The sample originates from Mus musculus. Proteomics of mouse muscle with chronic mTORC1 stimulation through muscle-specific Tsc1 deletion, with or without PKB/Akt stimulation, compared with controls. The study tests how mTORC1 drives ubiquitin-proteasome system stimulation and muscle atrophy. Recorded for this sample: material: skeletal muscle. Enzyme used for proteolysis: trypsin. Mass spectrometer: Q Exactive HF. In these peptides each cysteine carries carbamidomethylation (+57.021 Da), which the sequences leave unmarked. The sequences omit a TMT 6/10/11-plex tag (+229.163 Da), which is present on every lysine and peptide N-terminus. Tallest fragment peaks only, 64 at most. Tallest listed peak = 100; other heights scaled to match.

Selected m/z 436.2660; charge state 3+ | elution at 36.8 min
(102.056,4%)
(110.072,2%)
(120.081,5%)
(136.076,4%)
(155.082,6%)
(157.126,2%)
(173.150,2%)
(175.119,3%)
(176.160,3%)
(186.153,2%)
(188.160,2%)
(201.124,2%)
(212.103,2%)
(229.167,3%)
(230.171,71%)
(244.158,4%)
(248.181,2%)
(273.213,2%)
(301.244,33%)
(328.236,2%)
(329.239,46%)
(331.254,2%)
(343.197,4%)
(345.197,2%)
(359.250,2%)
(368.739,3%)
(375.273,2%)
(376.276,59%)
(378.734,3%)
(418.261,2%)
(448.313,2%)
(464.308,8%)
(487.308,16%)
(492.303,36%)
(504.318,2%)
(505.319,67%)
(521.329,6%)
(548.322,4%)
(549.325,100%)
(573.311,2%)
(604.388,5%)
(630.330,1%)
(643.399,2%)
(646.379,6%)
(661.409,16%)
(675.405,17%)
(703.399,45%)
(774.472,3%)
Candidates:
1. VYGPGVEK - 0.99
Modified residues: only the fixed ones
Theoretical neutral mass: 1305.7698 Da
Matched intensity: 89%
Cleavages seen: 7 of 7
Taxon: Mus musculus
Measured neutral mass: 1305.776 Da
Explained peaks: 376.276 y1, 505.319 y2, 604.388 y3, 661.409 y4, 329.239 b1, 492.303 b2, 549.325 b3, 646.379 b4, 703.399 b5, 359.250 y1-NH3, 487.308 y2-H2O, 244.158 y2-H2O^2+, 643.399 y4-H2O, 301.244 a1, 464.308 a2, 521.329 a3, 675.405 a5, 155.082 int(GP), 212.103 int(GPG), 102.056 imm(E), 136.076 imm(Y), 230.171 intact tag